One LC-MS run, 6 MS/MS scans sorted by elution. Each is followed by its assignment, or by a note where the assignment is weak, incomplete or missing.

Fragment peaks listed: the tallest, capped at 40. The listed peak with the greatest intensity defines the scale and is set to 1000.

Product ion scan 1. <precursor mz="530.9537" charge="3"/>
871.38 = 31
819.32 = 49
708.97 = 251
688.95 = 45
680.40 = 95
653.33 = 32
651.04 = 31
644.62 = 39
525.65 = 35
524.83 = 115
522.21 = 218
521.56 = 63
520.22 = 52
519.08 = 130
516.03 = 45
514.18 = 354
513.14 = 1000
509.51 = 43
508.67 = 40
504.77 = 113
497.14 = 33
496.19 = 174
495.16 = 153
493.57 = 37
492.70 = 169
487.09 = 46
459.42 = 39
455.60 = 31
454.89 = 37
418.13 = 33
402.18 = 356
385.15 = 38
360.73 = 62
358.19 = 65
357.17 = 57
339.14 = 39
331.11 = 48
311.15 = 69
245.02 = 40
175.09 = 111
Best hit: no peptide assigned

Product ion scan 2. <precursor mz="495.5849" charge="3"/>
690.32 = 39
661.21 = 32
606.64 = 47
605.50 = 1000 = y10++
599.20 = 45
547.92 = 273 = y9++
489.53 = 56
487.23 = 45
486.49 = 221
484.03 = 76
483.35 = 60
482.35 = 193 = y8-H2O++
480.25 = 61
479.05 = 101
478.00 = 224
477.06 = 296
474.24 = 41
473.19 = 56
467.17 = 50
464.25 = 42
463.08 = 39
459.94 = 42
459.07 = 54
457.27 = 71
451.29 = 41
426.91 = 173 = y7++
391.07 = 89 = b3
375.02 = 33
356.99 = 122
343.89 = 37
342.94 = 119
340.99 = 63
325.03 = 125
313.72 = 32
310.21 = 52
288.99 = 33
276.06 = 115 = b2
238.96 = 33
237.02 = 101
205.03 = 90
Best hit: DC(cam)DIEPELKPIR
Probability: 60%

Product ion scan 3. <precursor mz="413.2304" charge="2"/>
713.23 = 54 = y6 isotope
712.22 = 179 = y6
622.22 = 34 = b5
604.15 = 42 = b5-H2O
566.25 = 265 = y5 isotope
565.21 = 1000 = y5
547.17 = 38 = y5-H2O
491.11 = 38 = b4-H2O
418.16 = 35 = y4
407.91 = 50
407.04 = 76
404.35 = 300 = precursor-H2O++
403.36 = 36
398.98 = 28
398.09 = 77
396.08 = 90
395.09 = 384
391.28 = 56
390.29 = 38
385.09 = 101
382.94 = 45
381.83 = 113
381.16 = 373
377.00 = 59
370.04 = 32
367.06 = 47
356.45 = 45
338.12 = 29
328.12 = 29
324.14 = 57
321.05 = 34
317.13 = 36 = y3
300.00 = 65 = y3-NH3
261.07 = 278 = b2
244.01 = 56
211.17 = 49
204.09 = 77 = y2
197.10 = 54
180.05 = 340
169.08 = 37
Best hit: LM(ox)FTIGK
Probability: 95%
Modifications: oxidation on M2 | Chemical formula: C38H64N8O10S

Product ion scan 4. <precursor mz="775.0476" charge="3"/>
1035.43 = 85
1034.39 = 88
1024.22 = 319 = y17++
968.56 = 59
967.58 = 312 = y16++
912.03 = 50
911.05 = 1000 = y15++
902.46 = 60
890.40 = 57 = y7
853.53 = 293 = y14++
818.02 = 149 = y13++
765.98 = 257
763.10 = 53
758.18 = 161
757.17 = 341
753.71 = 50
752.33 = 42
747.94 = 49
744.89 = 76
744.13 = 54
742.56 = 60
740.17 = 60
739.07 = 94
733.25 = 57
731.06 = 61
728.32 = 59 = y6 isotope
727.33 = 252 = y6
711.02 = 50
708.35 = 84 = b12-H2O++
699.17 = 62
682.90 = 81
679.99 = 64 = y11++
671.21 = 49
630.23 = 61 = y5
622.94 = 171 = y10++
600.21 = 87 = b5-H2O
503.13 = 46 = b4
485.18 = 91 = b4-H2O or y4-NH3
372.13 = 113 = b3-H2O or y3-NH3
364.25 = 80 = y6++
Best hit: EM(ox)LLDAM(ox)ENPEKYPQLTIR
Probability: 99%
Modifications: oxidation on M2 and oxidation on M7 | Chemical formula: C100H163N25O34S2

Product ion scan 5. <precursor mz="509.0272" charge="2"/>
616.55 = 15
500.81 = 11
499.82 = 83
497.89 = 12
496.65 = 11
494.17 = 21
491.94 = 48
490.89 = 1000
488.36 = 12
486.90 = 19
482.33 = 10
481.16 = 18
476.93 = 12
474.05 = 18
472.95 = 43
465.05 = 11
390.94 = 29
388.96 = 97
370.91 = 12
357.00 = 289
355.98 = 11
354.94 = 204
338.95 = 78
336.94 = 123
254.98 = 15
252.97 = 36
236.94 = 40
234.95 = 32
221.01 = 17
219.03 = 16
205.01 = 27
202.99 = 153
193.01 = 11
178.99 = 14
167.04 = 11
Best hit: no confident match

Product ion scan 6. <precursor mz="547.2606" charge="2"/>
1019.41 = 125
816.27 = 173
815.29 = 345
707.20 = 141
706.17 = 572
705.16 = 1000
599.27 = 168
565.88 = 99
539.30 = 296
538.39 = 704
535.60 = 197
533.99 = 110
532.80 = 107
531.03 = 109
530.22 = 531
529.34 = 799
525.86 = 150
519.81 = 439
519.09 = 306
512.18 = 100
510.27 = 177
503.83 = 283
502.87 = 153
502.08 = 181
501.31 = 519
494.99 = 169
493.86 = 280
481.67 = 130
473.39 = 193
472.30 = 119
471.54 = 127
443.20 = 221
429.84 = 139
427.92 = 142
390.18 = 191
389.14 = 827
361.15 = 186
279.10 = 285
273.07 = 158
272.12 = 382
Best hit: unknown

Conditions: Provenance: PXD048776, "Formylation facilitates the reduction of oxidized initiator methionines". The origin of the sample is Escherichia coli. The study asks how formylation or acetylation of initiator methionines affects their oxidation and their enzymatic reduction by methionine sulfoxide reductases. These two runs appear to be in vitro assays of a formylated MobB N-terminal substrate reduced by MsrA or by MsrB. Experimental condition: method: C18 nanoLC, Orbitrap Fusion Lumos, positive mode, DDA CID. Cleaved with trypsin. Fragmentation by CID. Fragments were measured at unit resolution, so match them within 0.5 m/z.